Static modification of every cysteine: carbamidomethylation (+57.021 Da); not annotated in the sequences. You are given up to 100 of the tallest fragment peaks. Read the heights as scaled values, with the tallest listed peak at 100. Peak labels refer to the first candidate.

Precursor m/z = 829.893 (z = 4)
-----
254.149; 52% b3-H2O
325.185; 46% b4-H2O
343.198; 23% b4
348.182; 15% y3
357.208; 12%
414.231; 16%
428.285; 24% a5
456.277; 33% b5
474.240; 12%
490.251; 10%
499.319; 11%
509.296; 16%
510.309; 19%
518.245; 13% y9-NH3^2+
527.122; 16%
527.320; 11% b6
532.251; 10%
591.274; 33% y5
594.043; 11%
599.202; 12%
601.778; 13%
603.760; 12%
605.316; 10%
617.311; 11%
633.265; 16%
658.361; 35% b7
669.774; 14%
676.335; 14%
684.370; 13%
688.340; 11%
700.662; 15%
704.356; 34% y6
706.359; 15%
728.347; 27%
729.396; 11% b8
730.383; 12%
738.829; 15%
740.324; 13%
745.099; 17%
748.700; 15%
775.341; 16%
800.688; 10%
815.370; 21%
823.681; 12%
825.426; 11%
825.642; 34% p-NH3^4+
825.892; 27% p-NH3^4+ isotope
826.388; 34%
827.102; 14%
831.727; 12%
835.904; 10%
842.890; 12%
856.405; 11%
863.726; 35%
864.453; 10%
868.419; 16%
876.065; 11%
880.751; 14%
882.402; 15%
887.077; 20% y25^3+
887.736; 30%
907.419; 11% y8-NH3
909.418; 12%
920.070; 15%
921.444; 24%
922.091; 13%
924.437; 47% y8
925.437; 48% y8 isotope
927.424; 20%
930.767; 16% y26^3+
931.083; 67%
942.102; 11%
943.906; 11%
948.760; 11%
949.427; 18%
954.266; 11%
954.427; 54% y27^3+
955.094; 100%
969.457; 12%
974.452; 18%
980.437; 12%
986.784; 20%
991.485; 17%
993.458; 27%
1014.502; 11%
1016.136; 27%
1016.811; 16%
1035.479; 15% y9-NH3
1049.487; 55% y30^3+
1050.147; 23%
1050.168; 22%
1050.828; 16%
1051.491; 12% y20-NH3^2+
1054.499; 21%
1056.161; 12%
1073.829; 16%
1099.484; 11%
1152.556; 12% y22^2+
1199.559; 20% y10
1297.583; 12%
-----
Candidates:
  VATAIAMAFDNAALHGTNAPSAFQGYLDQSNK with a sodium ion in place of a proton (+21.982 Da) (unlocalised), 0.40
  something unlisted, 0.60
Neutral mass: 3315.543 Da

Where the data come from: The sample originates from Mycobacterium phage Bxb1. Experimental condition: material: purified phage particles; extract: SDS lysate, S-trap tryptic digest. Digest: trypsin. The instrument in this experiment was timsTOF Pro 2.